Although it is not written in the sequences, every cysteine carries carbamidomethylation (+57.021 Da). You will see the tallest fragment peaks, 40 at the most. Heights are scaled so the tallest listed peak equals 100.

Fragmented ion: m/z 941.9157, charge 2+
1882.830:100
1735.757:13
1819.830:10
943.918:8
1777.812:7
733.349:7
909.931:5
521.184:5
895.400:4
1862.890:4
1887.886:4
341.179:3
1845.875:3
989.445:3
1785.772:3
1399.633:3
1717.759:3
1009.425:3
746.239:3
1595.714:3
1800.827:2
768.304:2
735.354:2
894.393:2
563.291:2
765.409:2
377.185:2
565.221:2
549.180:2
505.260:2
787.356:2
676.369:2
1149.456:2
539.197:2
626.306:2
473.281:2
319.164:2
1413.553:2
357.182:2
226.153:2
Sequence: PKDSM[Oxidation]IWDCTCIGAGR, probability 85%
PTMs: oxidation on M5
Formula: C77H123N23O26S3
Monoisotopic mass: 1881.8172 Da
Share of listed intensity explained: 52%
Protein match: Fibronectin (FN1, P02751)
Location: 115-130
Precursor neutral mass: 1881.817 Da
Order taken from the database: S4-W7, T10-C11, I12-R16
Annotation:
1882.830:100 [precursor]
1735.757:13 [unassigned]
1819.830:10 [unassigned]
943.918:8 [unassigned]
1777.812:7 [unassigned]
733.349:7 [unassigned]
909.931:5 [unassigned]
521.184:5 [unassigned]
895.400:4 [unassigned]
1862.890:4 [unassigned]
1887.886:4 [unassigned]
341.179:3 [b3]
1845.875:3 [unassigned]
989.445:3 [b8]
1785.772:3 [y15]
1399.633:3 [unassigned]
1717.759:3 [unassigned]
1009.425:3 [y9]
746.239:3 [unassigned]
1595.714:3 [unassigned]
1800.827:2 [unassigned]
768.304:2 [unassigned]
735.354:2 [unassigned]
894.393:2 [y8]
563.291:2 [unassigned]
765.409:2 [unassigned]
377.185:2 [unassigned]
565.221:2 [unassigned]
549.180:2 [unassigned]
505.260:2 [unassigned]
787.356:2 [unassigned]
676.369:2 [unassigned]
1149.456:2 [b9]
539.197:2 [unassigned]
626.306:2 [unassigned]
473.281:2 [y5]
319.164:2 [unassigned]
1413.553:2 [unassigned]
357.182:2 [unassigned]
226.153:2 [b2]

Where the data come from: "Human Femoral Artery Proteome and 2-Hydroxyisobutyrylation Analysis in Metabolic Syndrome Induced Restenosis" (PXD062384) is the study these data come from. Taxon: Homo sapiens. Cleavage enzyme: trypsin. Mass spectrometer used: timsTOF Pro. The peak lists were processed by MaxQuant, which moves fragments of known charge to their 1+ m/z.